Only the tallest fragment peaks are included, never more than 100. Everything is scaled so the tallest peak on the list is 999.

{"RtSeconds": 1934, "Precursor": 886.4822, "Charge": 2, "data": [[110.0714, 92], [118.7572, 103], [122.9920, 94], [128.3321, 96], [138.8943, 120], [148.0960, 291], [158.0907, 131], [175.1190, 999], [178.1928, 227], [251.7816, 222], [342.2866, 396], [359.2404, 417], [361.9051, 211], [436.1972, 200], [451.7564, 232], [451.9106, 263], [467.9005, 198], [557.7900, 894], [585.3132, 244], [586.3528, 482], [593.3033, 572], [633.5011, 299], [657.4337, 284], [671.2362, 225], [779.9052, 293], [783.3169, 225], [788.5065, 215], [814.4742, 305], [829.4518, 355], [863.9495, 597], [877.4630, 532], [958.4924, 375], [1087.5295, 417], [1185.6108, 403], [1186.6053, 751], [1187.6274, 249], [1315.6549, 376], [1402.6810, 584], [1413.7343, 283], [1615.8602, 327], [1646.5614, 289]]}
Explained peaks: 175.1190 y1+ +R, 359.2404 y3+ +IA, 829.4518 y8+, 958.4924 y9+ +E, 1087.5295 y10+ +E, 1186.6053 y11+ +V, 1315.6549 y12+ +E, 1402.6810 y13+ +S, 779.9052 y14++ +K[Dimethyl], 586.3528 b5+, 814.4742 b7+ +VE, 557.7900 b10++ +ENG, 1185.6108 b11+ +A, 593.3033 b11++, 1413.7343 b13+ +VE, 158.0907 y1-NH3+, 342.2866 a3+, 877.4630 precursor-H2O++
ID: K[Dimethyl]GK[Dimethyl]SEVEENGAVEIAR, 85%
Modified residues: dimethylation on K1 and dimethylation on K3
Monoisotopic mass: 1770.9476 Da
Precursor error: +1.3 ppm
Explained intensity: 62%
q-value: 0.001
Source protein: cAMP-dependent protein kinase type II-beta regulatory subunit (Prkar2b, P31324)
Protein's organism: Mus musculus
Residues the ladder does not order: K1-G2, N9-G10, V12-E13, I14-A15

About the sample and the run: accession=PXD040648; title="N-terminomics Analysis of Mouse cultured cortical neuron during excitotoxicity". The sample analysed here came from Mus musculus. Conditions of this sample: strain: C57BL/6; material: primary cortical neurons (embryonic, 7 days in vitro); medium: neurobasal medium with B27; extract: N-terminal peptide enrichment (TAILS); fraction: fraction 2. Proteolysis: trypsin. The peptide ions were fragmented by HCD; the mass spectrometer was LTQ Orbitrap.